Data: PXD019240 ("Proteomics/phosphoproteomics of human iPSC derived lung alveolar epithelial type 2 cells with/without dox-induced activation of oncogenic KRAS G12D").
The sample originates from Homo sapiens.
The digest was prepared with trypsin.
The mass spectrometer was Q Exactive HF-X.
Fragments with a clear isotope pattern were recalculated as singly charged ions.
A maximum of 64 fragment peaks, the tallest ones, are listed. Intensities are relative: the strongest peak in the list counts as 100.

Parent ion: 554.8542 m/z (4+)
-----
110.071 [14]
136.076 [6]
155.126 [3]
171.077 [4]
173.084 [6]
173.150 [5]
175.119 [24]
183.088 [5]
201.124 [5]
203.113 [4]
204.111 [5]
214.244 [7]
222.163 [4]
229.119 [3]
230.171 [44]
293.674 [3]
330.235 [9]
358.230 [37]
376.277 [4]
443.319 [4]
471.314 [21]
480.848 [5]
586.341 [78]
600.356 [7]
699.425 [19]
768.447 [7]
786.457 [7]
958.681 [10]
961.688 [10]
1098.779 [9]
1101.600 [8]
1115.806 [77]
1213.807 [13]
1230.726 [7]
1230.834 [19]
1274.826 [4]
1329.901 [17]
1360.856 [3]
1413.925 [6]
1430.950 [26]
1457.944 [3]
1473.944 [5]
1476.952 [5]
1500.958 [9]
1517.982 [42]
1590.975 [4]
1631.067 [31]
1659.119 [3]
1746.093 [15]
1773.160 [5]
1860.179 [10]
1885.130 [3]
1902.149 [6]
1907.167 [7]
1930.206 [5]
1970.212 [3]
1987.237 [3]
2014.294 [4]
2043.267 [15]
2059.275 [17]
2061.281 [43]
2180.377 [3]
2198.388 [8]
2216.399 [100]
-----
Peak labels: y1 = 175.119, internal LS = 201.124, internal ID = 229.119, cleaved tag = 230.171, a1 = 330.235, b1 = 358.230, a2 = 443.319, b2 = 471.314, b3 = 586.341, b4 = 699.425, b5-H2O = 768.447, b5 = 786.457, y5-NH3 = 1098.779, b8 = 1101.600, y5 = 1115.806, y6-NH3 = 1213.807, y6 = 1230.834, y7 = 1329.901, y8-NH3 = 1413.925, y8 = 1430.950, y9-NH3 = 1500.958, y9 = 1517.982, y10 = 1631.067, y11 = 1746.093, precursor = 2216.399
Interpretation: (tmt)-QIDLSTVDLK(tmt)K(tmt)LR (prob. 99%)
Formula: C91[13C]12H181N22[15N]3O27 | Monoisotopic mass: 2215.3872 Da | Error: +0.2 ppm | Matched intensity: 70% | Backbone bonds with an ion: 9 of 12 | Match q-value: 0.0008 | Protein: Mesencephalic astrocyte-derived neurotrophic factor (MANF, P55145) | Observed mass: 2215.388 Da | Order not shown by the fragments: L9-L12